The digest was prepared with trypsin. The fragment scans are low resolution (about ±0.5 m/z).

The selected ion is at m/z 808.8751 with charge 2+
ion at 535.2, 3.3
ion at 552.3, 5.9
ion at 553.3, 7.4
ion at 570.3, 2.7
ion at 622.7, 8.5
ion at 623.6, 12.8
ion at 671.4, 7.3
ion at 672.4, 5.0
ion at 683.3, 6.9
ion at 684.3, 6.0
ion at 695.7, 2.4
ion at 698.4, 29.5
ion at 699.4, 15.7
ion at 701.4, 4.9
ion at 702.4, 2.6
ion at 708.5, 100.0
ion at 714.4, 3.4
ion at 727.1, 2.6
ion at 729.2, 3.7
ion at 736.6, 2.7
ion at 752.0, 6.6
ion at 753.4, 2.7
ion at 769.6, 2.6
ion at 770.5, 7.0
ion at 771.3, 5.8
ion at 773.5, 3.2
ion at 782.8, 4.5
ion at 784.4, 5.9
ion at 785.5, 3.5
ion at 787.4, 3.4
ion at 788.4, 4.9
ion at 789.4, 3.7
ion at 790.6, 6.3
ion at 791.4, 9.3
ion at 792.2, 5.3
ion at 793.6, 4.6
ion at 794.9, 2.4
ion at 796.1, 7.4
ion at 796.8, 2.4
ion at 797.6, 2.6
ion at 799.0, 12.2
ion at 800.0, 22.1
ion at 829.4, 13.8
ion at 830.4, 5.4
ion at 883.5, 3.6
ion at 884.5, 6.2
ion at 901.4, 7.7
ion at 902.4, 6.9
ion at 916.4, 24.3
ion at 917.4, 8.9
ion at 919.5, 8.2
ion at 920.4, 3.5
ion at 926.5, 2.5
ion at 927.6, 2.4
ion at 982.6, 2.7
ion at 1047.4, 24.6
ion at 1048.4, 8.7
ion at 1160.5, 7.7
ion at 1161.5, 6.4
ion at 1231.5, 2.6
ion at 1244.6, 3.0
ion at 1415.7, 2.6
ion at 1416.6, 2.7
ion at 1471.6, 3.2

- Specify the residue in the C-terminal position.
  Lysine (K)

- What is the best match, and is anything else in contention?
  NSPSALMSMPQYYK (99%)

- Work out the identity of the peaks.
  b6-H2O	552.3
b6-NH3	553.3
b6	570.3
b7-H2O	683.3
y5	698.4
y5 M+1	699.4
b7	701.4
b7 M+1	702.4
y12^2+	708.5
b8	788.4
prec-H2O^2+	800.0
y6	829.4
y6 M+1	830.4
b9-H2O	901.4
y7	916.4
y7 M+1	917.4
b9	919.5
b9 M+1	920.4
y8	1047.4
y8 M+1	1048.4
y9	1160.5
y9 M+1	1161.5
y12	1415.7
y12 M+1	1416.6

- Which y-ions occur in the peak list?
  y5, y6, y7, y8, y9 and y12.

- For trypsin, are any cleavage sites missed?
  None were missed.

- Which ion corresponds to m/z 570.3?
  The annotation at m/z 570.3 is b6, which stands for the first 6 residues (NSPSAL), charge 1+.

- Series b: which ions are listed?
  b6, b7, b8 and b9.